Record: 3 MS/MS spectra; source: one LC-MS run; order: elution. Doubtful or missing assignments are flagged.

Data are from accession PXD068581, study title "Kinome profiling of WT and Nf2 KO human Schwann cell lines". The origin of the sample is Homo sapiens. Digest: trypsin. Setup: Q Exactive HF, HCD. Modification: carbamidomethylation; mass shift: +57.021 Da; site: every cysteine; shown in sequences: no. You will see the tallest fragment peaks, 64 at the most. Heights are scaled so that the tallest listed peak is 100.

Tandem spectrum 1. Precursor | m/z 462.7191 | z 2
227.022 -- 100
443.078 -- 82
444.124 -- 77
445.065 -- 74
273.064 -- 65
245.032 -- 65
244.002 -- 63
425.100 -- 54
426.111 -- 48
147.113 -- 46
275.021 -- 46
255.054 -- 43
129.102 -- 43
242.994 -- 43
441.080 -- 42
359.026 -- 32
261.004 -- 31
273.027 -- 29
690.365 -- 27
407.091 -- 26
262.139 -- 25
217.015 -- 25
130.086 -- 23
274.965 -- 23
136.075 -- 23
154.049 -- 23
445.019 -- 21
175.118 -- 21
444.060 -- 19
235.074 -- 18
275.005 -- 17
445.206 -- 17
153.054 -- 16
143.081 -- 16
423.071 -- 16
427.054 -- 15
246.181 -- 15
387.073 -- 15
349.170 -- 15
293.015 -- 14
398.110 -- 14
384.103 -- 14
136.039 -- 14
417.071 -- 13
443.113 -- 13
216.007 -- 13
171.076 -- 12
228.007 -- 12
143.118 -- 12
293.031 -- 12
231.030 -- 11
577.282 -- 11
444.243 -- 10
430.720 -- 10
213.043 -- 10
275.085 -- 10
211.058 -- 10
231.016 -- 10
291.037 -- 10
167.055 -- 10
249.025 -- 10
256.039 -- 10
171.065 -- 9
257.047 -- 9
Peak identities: 129.102 (y1-H2O) | 130.086 (y1-NH3) | 147.113 (y1) | 171.076 (b2-CH4SO) | 235.074 (b2) | 246.181 (y2) | 430.720 (precursor-CH4SO 2+) | 444.243 (y4-H2O) | 577.282 (y5) | 690.365 (y6)
Call: SM(+15.99)LDSEVK [60%]
Precursor neutral mass: 923.424 Da

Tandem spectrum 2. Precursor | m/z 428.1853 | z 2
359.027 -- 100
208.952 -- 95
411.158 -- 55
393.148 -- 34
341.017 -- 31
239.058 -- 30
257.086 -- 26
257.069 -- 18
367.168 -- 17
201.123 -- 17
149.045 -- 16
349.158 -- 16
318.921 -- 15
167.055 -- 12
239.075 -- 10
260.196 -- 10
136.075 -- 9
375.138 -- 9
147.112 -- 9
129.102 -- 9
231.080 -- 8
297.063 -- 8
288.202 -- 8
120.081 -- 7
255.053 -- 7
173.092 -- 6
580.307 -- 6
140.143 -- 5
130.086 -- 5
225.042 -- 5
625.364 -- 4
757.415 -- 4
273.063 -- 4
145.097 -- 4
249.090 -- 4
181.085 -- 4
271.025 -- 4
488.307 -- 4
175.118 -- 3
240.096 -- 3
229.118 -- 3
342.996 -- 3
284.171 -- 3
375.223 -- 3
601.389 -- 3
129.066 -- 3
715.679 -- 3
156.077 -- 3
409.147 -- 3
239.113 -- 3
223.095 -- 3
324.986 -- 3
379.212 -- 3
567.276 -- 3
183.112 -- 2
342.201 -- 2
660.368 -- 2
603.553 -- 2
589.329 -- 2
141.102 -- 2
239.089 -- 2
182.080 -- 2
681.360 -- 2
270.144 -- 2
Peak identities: no ion series assigned
Call: not identified
Precursor neutral mass: 854.356 Da

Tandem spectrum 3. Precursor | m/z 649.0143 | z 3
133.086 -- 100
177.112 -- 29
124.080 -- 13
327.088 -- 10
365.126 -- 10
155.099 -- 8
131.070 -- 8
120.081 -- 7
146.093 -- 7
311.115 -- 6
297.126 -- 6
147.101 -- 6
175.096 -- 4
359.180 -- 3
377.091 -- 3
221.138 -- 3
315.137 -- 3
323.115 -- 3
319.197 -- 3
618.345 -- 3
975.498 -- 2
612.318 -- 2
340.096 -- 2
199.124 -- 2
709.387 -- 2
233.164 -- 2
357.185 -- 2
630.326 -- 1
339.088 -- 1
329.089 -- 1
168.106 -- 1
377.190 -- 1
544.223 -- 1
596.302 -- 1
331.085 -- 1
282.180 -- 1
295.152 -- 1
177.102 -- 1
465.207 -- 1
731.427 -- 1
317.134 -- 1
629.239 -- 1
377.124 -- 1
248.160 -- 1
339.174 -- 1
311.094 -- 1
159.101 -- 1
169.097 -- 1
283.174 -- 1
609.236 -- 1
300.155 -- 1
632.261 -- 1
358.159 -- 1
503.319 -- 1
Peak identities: no ion series assigned
Call: none found
Precursor neutral mass: 1944.021 Da